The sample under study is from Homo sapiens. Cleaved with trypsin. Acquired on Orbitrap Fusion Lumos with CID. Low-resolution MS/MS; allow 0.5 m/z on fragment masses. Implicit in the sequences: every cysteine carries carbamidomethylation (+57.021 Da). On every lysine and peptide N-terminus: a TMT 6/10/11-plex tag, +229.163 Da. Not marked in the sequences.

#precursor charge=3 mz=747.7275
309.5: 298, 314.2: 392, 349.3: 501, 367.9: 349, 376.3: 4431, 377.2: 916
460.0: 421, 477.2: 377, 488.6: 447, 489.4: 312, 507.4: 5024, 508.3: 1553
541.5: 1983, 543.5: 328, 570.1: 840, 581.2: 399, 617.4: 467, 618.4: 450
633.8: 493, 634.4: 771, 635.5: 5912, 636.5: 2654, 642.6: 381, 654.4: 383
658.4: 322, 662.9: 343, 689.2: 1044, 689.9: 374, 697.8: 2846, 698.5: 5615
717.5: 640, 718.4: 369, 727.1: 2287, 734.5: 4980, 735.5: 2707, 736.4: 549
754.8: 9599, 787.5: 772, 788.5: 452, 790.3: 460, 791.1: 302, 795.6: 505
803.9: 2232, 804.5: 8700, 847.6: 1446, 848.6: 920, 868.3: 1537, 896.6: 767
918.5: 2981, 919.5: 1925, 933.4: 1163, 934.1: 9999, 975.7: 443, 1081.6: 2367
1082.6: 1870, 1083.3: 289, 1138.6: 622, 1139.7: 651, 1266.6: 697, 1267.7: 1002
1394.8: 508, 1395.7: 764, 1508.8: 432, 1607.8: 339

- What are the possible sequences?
  AELDEMYGQQIVQMK
Probability correct: 99%

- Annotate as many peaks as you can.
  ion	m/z
y4++	367.9
y1	376.3
y1 isotope	377.2
y6++	488.6
y2	507.4
y2 isotope	508.3
b7++	541.5
b3	543.5
b8++	570.1
y8++	581.2
y3-H2O	617.4
y3	635.5
y3 isotope	636.5
b4	658.4
b10-H2O++	689.2
b10++	697.8
y4-NH3	717.5
y4-NH3 isotope	718.4
y4	734.5
y4 isotope	735.5
b11++	754.8
b5	787.5
b5 isotope	788.5
b12++	803.9
y5	847.6
y5 isotope	848.6
b13++	868.3
b6	918.5
b6 isotope	919.5
b14++	933.4
y6	975.7
b7	1081.6
b7 isotope	1082.6
b8	1138.6
b9	1266.6
b10	1394.8

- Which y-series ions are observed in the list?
  y1, y2, y3, y4, y5, y6 and y8.

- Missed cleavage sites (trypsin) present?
  None present.

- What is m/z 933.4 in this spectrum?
  m/z 933.4 is identified as b14++, representing the first 14 residues (AELDEMYGQQIVQM), charge 2+.

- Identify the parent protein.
  A-kinase anchor protein 9 (AKAP9, Q99996), residues 435 to 449.